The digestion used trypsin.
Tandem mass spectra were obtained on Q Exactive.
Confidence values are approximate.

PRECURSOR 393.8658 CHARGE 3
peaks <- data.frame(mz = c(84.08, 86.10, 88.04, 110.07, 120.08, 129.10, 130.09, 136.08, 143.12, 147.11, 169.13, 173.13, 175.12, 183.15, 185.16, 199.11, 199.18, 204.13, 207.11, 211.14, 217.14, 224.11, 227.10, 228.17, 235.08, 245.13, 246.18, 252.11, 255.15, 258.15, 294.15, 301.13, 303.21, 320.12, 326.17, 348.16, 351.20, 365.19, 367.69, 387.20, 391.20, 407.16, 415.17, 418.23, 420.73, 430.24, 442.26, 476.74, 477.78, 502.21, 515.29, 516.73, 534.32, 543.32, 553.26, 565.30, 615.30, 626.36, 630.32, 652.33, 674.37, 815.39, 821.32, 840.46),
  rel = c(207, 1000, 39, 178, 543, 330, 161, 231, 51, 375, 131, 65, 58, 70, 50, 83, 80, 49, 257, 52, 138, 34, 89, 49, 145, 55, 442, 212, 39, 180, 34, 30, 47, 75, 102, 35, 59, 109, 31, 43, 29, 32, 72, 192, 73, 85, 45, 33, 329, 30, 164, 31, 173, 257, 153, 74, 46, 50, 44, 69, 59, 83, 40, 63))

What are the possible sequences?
{"LNHYSFGDVK": "firm, 99%"}

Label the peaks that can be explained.
147.11 is y1; 246.18 is y2; 418.23 is y4; 565.30 is y5; 652.33 is y6; 815.39 is y7; 476.74 is y8^2; 365.19 is b3; 615.30 is b5; 129.10 is y1-H2O; 130.09 is y1-NH3; 228.17 is y2-H2O; 348.16 is b3-NH3; 224.11 is internal NH-CO; 252.11 is internal NH; 301.13 is internal HY; 320.12 is internal FGD; 407.16 is internal SFGD; 415.17 is internal NHY; 502.21 is internal NHYS; 84.08 is imm(K-NH3); 86.10 is imm(L/I); 88.04 is imm(D); 110.07 is imm(H); 120.08 is imm(F); 136.08 is imm(Y)